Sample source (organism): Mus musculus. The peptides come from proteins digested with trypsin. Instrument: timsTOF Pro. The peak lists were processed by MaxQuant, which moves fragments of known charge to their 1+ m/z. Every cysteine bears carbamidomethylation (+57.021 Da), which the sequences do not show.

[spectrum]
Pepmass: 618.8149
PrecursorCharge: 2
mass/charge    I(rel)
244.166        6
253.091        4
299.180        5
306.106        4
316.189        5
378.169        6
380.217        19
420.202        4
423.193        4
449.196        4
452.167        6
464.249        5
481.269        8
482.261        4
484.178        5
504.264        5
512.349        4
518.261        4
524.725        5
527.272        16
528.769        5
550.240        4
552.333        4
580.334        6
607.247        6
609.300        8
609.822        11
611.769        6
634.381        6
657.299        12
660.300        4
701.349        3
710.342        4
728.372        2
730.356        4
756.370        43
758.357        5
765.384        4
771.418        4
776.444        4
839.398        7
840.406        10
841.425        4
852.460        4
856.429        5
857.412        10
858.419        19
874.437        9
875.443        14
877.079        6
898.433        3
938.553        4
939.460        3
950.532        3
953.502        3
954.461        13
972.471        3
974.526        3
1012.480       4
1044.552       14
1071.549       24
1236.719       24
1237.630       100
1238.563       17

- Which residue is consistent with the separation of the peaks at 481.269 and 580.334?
  The two peaks differ by 99.065; this matches valine (V), residue mass 99.068.

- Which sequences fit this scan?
    GIHDSFVTK(hib)F - probable

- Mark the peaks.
  380.217 y2+ | 481.269 y3+ | 580.334 y4+ | 423.193 b4+ | 657.299 b6+ | 756.370 b7+ | 857.412 b8+ | 1071.549 b9+ | 839.398 b8-H2O+ | 420.202 b8-H2O++ | 527.272 b9-H2O++ | 728.372 a7+ | 609.822 parent-H2O++

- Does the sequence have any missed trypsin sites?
  No.

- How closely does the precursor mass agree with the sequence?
  Theoretical m/z = 618.8166, thus error = -2.7 ppm.

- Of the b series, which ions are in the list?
  b4, b6, b7, b8 and b9.

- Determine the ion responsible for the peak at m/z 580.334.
  m/z 580.334, ion y4+, the last 4 residues (VTKF), charge 1+.